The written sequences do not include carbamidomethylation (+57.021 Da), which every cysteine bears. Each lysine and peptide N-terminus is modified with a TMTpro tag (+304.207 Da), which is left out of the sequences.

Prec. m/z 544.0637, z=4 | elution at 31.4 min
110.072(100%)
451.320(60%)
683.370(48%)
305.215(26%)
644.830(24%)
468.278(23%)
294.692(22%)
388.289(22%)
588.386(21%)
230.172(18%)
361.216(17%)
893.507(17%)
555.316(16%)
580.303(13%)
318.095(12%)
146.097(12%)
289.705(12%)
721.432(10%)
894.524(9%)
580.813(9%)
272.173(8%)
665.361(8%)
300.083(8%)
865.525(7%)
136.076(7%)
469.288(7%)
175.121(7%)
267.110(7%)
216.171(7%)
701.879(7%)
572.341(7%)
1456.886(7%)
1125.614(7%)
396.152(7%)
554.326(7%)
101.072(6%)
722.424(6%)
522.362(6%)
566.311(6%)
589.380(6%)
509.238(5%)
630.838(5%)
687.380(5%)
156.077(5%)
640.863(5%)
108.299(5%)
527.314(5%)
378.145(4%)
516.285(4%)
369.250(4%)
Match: YSQPLHEEIALHK 0.99
PTMs: only the fixed ones; Theoretical neutral mass: 2172.2188 Da; Matched intensity: 63%; Cleavages seen: 9 of 12
Identified fragments: 101.072 -> imm(Q); 110.072 -> imm(H); 136.076 -> imm(Y); 267.110 -> internal-HE; 294.692 -> y2++; 305.215 -> whole tag; 396.152 -> internal-HEE; 451.320 -> y1; 468.278 -> b1; 509.238 -> internal-LHEE; 527.314 -> a2; 555.316 -> b2; 572.341 -> y7++; 580.303 -> b7++; 588.386 -> y2; 640.863 -> y8++; 644.830 -> b8++; 665.361 -> b3-H2O; 683.370 -> b3; 893.507 -> b5

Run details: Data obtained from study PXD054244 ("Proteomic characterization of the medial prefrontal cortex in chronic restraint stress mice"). Taxonomy: Mus musculus. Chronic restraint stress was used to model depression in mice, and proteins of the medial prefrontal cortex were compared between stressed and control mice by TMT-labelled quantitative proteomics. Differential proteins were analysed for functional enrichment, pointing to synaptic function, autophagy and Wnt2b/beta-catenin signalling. Sample conditions: material: medial prefrontal cortex. Enzyme: trypsin. Instrument = Orbitrap Fusion Lumos.